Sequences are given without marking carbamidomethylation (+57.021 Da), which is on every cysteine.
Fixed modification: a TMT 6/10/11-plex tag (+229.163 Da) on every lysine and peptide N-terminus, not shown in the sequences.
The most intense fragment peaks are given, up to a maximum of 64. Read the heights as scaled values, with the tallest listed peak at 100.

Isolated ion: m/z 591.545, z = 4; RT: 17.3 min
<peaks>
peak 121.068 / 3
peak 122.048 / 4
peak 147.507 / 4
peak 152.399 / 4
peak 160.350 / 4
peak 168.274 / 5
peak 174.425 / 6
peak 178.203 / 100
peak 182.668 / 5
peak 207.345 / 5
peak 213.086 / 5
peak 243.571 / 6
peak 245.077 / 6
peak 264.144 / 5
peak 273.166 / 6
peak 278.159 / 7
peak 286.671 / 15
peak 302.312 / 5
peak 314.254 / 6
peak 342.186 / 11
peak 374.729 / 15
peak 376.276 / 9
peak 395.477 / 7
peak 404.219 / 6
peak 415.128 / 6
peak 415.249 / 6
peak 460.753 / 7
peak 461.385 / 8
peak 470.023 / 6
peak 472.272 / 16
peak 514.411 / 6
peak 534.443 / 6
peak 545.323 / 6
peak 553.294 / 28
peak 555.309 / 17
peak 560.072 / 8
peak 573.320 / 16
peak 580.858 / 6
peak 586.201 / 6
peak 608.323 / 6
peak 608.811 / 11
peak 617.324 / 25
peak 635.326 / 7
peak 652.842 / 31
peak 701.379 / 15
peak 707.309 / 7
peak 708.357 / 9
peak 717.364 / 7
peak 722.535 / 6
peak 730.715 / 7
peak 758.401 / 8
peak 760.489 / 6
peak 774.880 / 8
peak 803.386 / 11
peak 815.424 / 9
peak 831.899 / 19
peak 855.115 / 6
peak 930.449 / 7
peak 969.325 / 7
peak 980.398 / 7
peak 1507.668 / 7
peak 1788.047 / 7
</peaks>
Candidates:
  GGAGTQGGDEAQGQGDDRTK (confident, 99%)
Modified residues: only the fixed ones
Intensity explained: 46%
Cleavages seen: 13 of 19
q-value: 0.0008
Species: Mus musculus
Observed mass: 2362.151 Da
Residues whose order the peaks leave open: G1-A3, G13-Q14, G15-D16, D17-T19
Peak annotations:
245.077  int DE
374.729  y4++
376.276  y1
415.249  b3
460.753  y6++
472.272  b4
545.323  a5
553.294  y8++
555.309  b5-H2O
573.320  b5
608.323  y9-H2O++
608.811  y9-NH3++
617.324  y9++
652.842  y10++
701.379  b6
708.357  y11-H2O++
717.364  y11++
758.401  b7
774.880  y12++
803.386  y13++
815.424  b8
831.899  y14++
930.449  b9

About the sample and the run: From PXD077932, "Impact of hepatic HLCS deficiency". The biological material was derived from Mus musculus. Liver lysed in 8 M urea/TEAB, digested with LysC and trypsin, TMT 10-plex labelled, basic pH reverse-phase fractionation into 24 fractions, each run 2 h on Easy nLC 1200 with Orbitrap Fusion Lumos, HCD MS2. Experimental condition: run type: fraction series; material: liver; genotype: Hlcs floxed; time: 24 h fasted; tmt mix: eGFP-injected control and iCre-injected Hlcs liver knockout; fraction: 7. Protein digestion was performed with trypsin. The mass spectrometer used was Orbitrap Fusion Lumos, with HCD as the fragmentation method.